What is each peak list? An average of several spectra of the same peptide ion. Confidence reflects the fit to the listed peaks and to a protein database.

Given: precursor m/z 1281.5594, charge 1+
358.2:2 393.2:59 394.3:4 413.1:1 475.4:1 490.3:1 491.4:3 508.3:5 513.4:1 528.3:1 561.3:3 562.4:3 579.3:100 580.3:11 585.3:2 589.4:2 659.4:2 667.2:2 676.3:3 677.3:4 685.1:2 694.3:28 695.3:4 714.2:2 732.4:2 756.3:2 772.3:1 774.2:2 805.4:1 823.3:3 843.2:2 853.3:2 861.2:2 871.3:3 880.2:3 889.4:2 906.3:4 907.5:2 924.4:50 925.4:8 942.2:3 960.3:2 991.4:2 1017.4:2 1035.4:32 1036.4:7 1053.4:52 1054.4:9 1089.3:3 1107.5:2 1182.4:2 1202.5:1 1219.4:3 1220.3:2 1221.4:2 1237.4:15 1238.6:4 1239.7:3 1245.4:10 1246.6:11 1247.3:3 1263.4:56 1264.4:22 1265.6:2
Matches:
1. VEETEDADAFR (confidence 0.99)
PTMs: none
Calculated mass: 1280.5521 Da
From protein: Large ribosomal subunit assembly factor BipA (bipA, P0DTT0)
Position in protein: 347-357
Residues the ladder does not order: V1-E2, A7-D8, A9-R11
Peak identities:
m/z 579.3: y5
m/z 393.2: y3
m/z 1263.4: precursor-H2O
m/z 1053.4: y9
m/z 924.4: y8
m/z 1035.4: y9-H2O
m/z 694.3: y6
m/z 580.3: y5 isotope
m/z 1054.4: y9 isotope
m/z 925.4: y8 isotope
m/z 1036.4: y9-H2O isotope
m/z 394.3: y3 isotope
m/z 695.3: y6 isotope
m/z 871.3: b8-H2O
m/z 823.3: y7
m/z 756.3: b7-H2O

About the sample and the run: organism=Escherichia coli. MS2 fragmentation method: CID. MS2 resolution: low (0.5 m/z tolerance).